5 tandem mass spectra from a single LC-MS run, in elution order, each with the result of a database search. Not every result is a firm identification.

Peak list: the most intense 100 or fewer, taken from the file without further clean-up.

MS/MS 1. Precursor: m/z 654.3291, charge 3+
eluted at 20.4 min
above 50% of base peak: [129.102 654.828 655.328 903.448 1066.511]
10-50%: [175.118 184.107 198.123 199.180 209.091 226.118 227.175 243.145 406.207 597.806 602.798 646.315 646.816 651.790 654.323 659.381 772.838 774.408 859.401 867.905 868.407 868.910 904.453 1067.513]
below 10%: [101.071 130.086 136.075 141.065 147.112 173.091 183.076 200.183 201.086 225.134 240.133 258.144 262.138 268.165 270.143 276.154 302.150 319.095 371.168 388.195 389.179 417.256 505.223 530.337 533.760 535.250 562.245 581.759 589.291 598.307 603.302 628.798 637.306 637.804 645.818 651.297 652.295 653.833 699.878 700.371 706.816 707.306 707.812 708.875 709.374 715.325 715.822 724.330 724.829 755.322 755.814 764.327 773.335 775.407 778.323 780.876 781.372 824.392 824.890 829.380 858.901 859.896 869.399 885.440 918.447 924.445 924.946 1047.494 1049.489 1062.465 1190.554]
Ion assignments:
ion	m/z
y1-H2O	129.102
a2	199.180
y15²⁺	867.905
y15²⁺ isotope	868.407
y15²⁺ 2nd isotope	868.910
b2	227.175
y15-NH3²⁺	859.401
y14²⁺	824.392
y4	505.223
y16²⁺	924.445
y9	1062.465
y16²⁺ isotope	924.946
y1	147.112
y13²⁺	780.876
y12-NH3²⁺	715.822
y12²⁺	724.330
y12-H2O²⁺	715.325
y15-NH3²⁺ isotope	859.896
a2 isotope	200.183
y11-NH3²⁺	651.297
y2	262.138
y10	1190.554
y1-NH3	130.086
y5	562.245
y14²⁺ isotope	824.890
b12²⁺	700.371
y13²⁺ isotope	781.372
y12²⁺ isotope	724.829
imm Q	101.071
y15-H2O²⁺	858.901
Plausible peptides:
1. IISSIEQKEENKGGE(cam)DK - medium
Measured neutral mass: 1959.965 Da

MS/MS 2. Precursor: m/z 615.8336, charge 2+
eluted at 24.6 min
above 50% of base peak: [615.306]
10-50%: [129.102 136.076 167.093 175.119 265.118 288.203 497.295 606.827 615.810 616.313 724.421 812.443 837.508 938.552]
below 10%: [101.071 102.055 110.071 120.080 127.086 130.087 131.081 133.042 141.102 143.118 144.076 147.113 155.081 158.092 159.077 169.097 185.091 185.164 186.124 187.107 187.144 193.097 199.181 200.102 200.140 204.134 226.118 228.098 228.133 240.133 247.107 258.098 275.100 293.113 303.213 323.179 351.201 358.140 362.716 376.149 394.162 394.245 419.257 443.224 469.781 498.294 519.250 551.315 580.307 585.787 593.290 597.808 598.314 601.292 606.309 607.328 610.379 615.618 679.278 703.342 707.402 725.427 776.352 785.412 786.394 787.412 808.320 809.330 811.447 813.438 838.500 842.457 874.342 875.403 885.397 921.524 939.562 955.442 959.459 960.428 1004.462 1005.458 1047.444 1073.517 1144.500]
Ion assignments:
ion	m/z
y1	175.119
y5	724.421
a2	265.118
y7	938.552
y3	497.295
imm Y	136.076
y6	837.508
precursor-H2O²⁺	606.827
imm H	110.071
b3-H2O	376.149
y4	610.379
y7²⁺	469.781
y2	303.213
precursor-H2O²⁺ isotope	607.328
y5 isotope	725.427
b2	293.113
y7 isotope	939.562
y6²⁺	419.257
y1-NH3	158.092
y8²⁺	551.315
y5-NH3	707.402
y5²⁺	362.716
b3	394.162
a1	102.055
y7-NH3	921.524
b2-H2O	275.100
y3 isotope	498.294
Plausible peptides:
1. EYTINIH(cam)KR - medium
Measured neutral mass: 1229.653 Da

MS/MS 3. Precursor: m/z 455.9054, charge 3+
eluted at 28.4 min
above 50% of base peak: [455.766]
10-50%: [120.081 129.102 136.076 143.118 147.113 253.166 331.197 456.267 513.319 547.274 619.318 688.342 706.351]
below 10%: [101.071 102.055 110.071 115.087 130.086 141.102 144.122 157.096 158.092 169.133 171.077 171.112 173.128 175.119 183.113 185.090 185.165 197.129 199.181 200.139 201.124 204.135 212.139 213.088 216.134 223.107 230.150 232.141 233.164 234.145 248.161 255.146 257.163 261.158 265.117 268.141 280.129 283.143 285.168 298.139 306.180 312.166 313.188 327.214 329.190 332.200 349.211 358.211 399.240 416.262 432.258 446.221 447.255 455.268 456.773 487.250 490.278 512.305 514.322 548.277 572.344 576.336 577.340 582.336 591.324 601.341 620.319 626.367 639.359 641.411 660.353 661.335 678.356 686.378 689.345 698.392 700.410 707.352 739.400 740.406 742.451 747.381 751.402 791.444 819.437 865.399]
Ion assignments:
ion	m/z
y3	331.197
a1	143.118
y1-H2O	129.102
imm Y	136.076
b5	706.351
y5	547.274
y1	147.113
b4	619.318
b5-H2O	688.342
y2	234.145
y3 isotope	332.200
y6	660.353
b5 isotope	707.352
a5	678.356
y1-NH3	130.086
y4	446.221
y3-H2O	313.188
b5-H2O isotope	689.345
a4	591.324
a6	791.444
y7	747.381
y5 isotope	548.277
b2	327.214
b4 isotope	620.319
b3	490.278
imm E	102.055
b1	171.112
a1 isotope	144.122
y2-H2O	216.134
b6	819.437
y3-H2O²⁺	157.096
Plausible peptides:
1. (cam)-IRYESLTDPSK - medium
2. IRYE(cam)SLTDPSK - very low
Same sequence; the site is what is uncertain.
Measured neutral mass: 1364.694 Da

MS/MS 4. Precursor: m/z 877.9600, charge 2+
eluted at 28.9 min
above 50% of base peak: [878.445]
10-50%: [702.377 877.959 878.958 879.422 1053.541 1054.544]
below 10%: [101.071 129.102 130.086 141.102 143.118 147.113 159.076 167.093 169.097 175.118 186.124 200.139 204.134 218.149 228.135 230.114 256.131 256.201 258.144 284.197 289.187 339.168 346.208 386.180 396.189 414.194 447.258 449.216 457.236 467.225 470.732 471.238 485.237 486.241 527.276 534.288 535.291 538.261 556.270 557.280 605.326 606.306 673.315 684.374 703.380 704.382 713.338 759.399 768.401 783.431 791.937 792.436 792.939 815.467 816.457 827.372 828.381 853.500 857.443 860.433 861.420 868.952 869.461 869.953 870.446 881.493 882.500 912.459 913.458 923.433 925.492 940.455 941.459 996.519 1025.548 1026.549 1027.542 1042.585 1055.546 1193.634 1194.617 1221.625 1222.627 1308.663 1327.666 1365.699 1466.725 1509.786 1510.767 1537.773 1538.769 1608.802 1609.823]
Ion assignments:
ion	m/z
precursor²⁺	877.959
y8	702.377
b10	1053.541
b10 isotope	1054.544
y17²⁺	791.937
y17²⁺ isotope	792.436
y11-NH3	1025.548
y1-H2O	129.102
y8 isotope	703.380
b9	940.455
y2	218.149
y11-NH3 isotope	1026.549
y1	147.113
y17²⁺ 2nd isotope	792.939
precursor-NH3²⁺	869.461
y6	534.288
b8	827.372
y4	346.208
y5	447.258
a9	912.459
b10 2nd isotope	1055.546
y9	815.467
internal-PASTGA	485.237
b9 isotope	941.459
internal-PASTG	414.194
y1-NH3	130.086
b9²⁺	470.732
y2-H2O	200.139
y3	289.187
precursor-H2O²⁺	868.952
b12	1221.625
y8-H2O	684.374
internal-PA	169.097
internal-PAS	256.131
imm Q	101.071
b8 isotope	828.381
b7	713.338
b16	1537.773
internal-PA-CO	141.102
b17	1608.802
b13	1308.663
a9 isotope	913.458
internal-AS	159.076
b16 isotope	1538.769
y8 2nd isotope	704.382
internal-PASTGA isotope	486.241
b15	1466.725
b12 isotope	1222.627
internal-TGA	230.114
a12	1193.634
y7	605.326
b9-NH3	923.433
y17-NH3²⁺	783.431
b3	386.180
internal-NI	228.135
b9²⁺ isotope	471.238
b10²⁺	527.276
y11	1042.585
y6 isotope	535.291
Plausible peptides:
1. D(cam)GRGAAQNIIPASTGAAK - low
2. (cam)-DGRGAAQNIIPASTGAAK - very low
Same sequence; the site is what is uncertain.
Measured neutral mass: 1753.905 Da

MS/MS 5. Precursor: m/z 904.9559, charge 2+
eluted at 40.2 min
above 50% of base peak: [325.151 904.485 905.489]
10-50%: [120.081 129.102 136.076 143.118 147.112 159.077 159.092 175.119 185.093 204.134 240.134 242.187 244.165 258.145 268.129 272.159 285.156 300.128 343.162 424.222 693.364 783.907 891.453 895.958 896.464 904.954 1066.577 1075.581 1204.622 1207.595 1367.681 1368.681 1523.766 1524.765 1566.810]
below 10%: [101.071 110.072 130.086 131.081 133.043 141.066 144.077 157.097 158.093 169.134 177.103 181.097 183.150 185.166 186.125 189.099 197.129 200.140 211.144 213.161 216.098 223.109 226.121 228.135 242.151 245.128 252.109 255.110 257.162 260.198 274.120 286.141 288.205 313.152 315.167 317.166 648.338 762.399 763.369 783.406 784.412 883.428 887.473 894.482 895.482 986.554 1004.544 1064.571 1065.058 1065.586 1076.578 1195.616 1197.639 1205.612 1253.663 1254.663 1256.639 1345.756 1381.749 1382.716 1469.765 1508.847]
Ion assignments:
ion	m/z
b3-H2O	325.151
y1-H2O	129.102
a2	258.145
imm Y	136.076
precursor²⁺	904.954
a1	159.077
y11	1367.681
b4-H2O	424.222
b2-H2O	268.129
y1	147.112
y2-H2O	242.187
precursor-H2O²⁺ isotope	896.464
imm W	159.092
y13	1523.766
y10	1204.622
y13 isotope	1524.765
b3	343.162
y11 isotope	1368.681
y9	1075.581
y7	891.453
precursor-H2O²⁺	895.958
y2	260.198
y5	648.338
y1-NH3	130.086
b2	286.141
y9 isotope	1076.578
a3	315.167
y8	1004.544
y6	763.369
y13²⁺	762.399
Plausible peptides:
1. E(cam)VGVYEALKDDSWLK - low
2. (cam)-EVGVYEALKDDSWLK - very low
Same sequence; the site is what is uncertain.
Measured neutral mass: 1807.897 Da

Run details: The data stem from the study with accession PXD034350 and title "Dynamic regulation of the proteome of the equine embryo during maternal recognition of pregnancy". Sample origin: Equus caballus. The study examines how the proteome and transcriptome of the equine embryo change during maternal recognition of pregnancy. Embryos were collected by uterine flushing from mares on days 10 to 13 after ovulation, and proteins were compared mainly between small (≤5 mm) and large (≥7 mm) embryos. Conditions of this sample: material: embryo (conceptus). Digestion was done with trypsin. Instrument: Q Exactive HF, HCD.